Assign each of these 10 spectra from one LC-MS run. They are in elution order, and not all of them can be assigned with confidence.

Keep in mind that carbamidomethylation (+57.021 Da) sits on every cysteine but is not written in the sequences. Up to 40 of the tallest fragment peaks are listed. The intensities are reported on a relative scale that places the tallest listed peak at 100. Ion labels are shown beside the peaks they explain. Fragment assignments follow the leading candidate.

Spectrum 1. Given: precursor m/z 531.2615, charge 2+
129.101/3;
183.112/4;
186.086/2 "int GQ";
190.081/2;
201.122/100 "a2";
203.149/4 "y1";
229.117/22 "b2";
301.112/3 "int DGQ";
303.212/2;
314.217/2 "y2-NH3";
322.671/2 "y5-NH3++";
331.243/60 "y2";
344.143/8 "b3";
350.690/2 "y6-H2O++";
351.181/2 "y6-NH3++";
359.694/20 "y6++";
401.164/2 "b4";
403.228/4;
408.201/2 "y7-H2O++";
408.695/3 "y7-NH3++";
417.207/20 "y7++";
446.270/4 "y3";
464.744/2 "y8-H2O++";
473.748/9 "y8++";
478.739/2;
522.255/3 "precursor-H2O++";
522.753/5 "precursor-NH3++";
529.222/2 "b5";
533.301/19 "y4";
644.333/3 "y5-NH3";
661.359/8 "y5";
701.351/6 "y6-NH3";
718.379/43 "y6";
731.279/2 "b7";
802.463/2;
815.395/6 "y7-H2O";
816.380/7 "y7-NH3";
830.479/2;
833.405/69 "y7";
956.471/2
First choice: DLDGQSDKR[Dimethyl]
Probability: 75%
Other contenders: DLDGQSDK[Dimethyl]R - 10%
Protein's organism: Flavobacterium johnsoniae

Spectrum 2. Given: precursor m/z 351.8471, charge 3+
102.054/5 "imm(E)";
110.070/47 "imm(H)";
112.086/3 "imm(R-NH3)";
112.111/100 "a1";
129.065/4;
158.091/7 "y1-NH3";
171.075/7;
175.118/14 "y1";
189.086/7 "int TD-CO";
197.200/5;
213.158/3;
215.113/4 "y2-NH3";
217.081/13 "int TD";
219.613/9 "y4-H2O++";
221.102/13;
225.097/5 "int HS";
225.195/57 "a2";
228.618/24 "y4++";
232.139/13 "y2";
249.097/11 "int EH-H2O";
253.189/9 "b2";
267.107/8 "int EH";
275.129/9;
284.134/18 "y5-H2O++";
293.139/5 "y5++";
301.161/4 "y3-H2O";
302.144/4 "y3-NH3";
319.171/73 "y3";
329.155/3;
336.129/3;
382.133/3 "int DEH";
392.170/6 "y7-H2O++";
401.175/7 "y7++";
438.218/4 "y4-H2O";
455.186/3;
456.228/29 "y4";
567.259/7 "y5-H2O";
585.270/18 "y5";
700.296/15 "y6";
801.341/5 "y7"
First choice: [Delta:H(2)C(2)]-IITDEHSGR
Probability: 85%
Other contenders: -
Monoisotopic mass: 1052.5251 Da
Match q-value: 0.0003
Protein's organism: Flavobacterium johnsoniae

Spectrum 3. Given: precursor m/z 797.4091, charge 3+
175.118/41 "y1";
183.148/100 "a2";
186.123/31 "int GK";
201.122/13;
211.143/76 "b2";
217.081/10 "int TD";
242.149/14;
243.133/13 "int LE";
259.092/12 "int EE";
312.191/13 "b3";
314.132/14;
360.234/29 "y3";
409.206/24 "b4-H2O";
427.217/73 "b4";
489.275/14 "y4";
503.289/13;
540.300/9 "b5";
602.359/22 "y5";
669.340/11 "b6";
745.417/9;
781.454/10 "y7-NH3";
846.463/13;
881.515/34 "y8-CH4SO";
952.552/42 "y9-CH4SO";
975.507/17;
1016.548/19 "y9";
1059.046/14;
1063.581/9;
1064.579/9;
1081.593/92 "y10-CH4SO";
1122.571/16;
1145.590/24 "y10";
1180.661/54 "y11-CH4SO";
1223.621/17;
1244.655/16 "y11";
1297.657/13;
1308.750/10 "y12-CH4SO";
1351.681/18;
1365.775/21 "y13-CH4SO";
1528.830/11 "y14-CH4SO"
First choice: [Delta:H(2)C(2)]-LATDLEEYGKVEAM[Oxidation]PVLEGKR
Probability: 90%
Other contenders: -
Monoisotopic mass: 2389.2199 Da
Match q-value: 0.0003
Protein's organism: Flavobacterium johnsoniae

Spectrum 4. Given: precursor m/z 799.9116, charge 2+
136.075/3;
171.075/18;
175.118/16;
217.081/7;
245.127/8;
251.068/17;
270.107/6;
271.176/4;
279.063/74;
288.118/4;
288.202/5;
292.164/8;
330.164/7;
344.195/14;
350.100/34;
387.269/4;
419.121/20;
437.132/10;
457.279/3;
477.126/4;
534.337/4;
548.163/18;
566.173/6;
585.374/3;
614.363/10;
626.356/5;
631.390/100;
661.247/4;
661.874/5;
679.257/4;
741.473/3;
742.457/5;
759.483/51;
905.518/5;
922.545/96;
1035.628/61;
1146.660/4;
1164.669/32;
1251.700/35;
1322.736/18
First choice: no peptide assigned

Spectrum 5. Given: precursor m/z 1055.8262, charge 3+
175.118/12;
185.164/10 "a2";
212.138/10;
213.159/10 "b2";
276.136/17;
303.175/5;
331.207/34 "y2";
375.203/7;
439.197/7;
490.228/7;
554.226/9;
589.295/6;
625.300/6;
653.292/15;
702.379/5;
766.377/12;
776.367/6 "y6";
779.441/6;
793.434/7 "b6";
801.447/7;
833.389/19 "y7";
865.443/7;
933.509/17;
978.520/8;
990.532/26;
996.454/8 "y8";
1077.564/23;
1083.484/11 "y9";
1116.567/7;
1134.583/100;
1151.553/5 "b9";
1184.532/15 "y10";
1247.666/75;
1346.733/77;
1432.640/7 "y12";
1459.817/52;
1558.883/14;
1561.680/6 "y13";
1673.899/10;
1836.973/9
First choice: IVFYNRPM[Oxidation]NPENIETFTSYGACVDQR[Dimethyl]
Probability: 30%
Other contenders: -

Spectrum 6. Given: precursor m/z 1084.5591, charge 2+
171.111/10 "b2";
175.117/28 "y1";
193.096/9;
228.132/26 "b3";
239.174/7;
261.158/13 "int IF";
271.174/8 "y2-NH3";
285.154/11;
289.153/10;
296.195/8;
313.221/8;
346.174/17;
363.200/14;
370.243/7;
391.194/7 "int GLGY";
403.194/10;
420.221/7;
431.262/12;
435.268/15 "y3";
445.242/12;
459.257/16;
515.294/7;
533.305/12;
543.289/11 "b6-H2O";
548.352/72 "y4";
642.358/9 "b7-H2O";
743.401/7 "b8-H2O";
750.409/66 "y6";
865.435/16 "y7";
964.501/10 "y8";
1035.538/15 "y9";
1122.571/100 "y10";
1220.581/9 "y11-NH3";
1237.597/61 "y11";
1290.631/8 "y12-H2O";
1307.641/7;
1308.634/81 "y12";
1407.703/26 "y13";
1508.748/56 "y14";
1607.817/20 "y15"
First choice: GIGLGYVTVAN[Deamidated]SAVDSDIFIR
Probability: 99%
Other contenders: -
Molecular formula: C97H154N24O32
Monoisotopic mass: 2167.1161 Da
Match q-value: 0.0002
Protein's organism: Flavobacterium johnsoniae

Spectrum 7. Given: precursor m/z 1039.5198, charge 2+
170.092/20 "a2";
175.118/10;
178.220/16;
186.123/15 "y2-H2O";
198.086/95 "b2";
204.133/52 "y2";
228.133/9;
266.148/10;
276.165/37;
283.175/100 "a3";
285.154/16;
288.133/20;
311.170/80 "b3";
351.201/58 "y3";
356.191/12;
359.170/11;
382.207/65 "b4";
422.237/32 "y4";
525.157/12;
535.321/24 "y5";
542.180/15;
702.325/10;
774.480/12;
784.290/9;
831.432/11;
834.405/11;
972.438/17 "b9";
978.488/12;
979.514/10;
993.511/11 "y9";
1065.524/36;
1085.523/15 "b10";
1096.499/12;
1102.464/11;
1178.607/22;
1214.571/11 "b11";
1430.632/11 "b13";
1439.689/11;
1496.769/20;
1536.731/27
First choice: [Delta:H(2)C(2)]-NGIAMSEKDIEDTILAFGK
Probability: 85%
Other contenders: -
Monoisotopic mass: 2077.0402 Da
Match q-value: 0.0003
Protein's organism: Flavobacterium johnsoniae

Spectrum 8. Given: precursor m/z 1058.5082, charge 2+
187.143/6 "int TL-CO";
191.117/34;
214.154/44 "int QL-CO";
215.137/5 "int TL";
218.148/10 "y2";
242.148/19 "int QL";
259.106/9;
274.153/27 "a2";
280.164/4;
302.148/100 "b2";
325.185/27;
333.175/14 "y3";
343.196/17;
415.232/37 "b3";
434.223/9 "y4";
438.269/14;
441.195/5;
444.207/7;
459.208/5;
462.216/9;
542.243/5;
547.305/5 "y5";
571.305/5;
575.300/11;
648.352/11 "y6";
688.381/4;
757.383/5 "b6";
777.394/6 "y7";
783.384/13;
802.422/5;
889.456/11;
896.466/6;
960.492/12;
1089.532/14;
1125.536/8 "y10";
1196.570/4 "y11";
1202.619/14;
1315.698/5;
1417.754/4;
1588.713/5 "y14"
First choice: [Delta:H(2)C(2)]-FQLINDYAANYETLTDAK
Probability: 90%
Other contenders: -
Monoisotopic mass: 2115.0161 Da
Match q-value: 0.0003
Protein's organism: Flavobacterium johnsoniae

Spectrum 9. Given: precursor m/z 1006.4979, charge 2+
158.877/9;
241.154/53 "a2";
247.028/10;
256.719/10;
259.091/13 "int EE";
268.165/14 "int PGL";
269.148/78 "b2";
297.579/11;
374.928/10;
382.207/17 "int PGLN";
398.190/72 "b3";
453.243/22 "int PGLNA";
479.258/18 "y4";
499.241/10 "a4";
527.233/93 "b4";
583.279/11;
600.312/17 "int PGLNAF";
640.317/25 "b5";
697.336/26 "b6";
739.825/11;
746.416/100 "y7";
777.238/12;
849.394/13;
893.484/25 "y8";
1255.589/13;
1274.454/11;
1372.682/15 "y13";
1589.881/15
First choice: [Delta:H(2)C(2)]-IEEELGSTAYFPGLNAFK
Probability: 40%
Other contenders: -

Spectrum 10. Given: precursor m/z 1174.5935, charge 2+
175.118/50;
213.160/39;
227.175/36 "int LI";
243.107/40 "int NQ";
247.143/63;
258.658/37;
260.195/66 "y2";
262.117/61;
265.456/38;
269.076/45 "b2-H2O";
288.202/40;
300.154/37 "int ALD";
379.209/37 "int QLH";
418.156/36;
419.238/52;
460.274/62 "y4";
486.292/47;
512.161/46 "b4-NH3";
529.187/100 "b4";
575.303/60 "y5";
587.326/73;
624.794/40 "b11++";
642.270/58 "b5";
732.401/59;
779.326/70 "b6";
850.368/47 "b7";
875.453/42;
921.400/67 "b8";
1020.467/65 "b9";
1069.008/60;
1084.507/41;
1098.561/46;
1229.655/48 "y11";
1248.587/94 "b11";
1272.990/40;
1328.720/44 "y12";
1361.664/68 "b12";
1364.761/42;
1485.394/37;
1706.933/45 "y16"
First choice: [Acetyl]-DENQLHAAVVELIALDDAEIK
Probability: 45%
Other contenders: -

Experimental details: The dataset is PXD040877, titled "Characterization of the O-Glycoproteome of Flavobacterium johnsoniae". Species sampled: Flavobacterium johnsoniae UW101. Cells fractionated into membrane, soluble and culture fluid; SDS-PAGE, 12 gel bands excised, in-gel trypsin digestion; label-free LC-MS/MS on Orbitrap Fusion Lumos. Experimental condition: strain: UW101; material: soluble fraction; extract: SDS-PAGE gel bands, trypsin digest. Digestion of the proteins employed trypsin. Run on Orbitrap Fusion Lumos.